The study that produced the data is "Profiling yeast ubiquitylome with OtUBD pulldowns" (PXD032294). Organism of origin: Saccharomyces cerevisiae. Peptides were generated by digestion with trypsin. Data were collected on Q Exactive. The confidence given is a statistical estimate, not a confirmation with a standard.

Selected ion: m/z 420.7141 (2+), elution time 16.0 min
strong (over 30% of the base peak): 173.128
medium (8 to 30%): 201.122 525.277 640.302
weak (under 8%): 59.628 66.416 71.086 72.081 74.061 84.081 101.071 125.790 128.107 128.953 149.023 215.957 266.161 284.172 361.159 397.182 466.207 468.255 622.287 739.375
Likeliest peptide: TVDGPSHK
Reliability: 99%
Mods: none
Bond coverage: 5 of 7
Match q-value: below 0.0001
Matched peaks:
* 72.08 = V immonium
* 74.06 = a1
* 84.08 = K-NH3 immonium
* 173.13 = a2
* 201.12 = b2
* 266.16 = y2-H2O
* 284.17 = y2
* 468.26 = y4
* 525.28 = y5
* 622.29 = y6-H2O
* 640.30 = y6
* 739.38 = y7